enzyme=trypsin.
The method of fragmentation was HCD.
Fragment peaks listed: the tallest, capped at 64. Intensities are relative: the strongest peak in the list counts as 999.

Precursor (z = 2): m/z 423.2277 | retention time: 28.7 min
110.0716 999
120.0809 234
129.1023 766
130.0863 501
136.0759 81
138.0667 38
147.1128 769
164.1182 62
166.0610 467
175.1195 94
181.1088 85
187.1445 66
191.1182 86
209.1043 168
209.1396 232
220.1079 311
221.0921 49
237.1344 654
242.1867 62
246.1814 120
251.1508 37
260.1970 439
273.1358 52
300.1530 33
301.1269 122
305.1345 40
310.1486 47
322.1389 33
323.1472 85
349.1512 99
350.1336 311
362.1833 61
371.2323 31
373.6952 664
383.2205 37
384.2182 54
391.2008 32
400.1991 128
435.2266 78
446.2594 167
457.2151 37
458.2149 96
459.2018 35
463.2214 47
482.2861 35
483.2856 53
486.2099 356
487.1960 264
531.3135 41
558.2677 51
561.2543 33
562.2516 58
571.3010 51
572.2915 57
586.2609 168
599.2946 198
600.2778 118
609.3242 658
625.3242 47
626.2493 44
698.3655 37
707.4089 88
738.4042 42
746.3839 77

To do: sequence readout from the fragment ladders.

With a charge of 2+, the precursor at m/z 423.2277 amounts to 844.441 Da as a neutral molecule.

Take water plus a proton (19.018) as the start and read the y series from the C-terminus:
y1 147.1128: +128.0950 = K
y2 260.1970: +113.0842 = L/I
y(n) 446.2594: +186.0624 = maybe W, or A + D, or E + G; order not shown
y(n) 609.3242: +163.0648 = Y
y(n) 746.3839: +137.0597 = H
The last y ion falls 99.06 short of MH+, which corresponds to V

b ladder, read from the N-terminal end, beginning with a proton (1.007):
b2 237.1344: +236.1271 = maybe H + V; order not shown
b3 400.1991: +163.0647 = Y
b4 457.2151: +57.0160 = G
b5 586.2609: +129.0458 = E
Spacing between the final b ion and MH+ minus water: 241.18 = maybe K + L/I; order not shown

The spectrum is assigned to VHYGEIK, calculated mass 844.444 Da. Caveat: nothing in these steps tells L from I.

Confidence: high
Fragment ions: [(147.1128, "y1"), (260.1970, "y2"), (446.2594, "y4"), (609.3242, "y5"), (746.3839, "y6"), (373.6952, "y6²⁺"), (237.1344, "b2"), (400.1991, "b3"), (457.2151, "b4"), (586.2609, "b5"), (129.1023, "y1-H2O"), (130.0863, "y1-NH3"), (242.1867, "y2-H2O"), (371.2323, "y3-H2O"), (220.1079, "b4-H2O²⁺"), (209.1396, "a2"), (558.2677, "a5"), (221.0921, "int. YG"), (273.1358, "int. HY-CO"), (300.1530, "int. GEI"), (301.1269, "int. HY"), (350.1336, "int. YGE"), (463.2214, "int. YGEI"), (487.1960, "int. HYGE"), (110.0716, "H immonium"), (136.0759, "Y immonium")]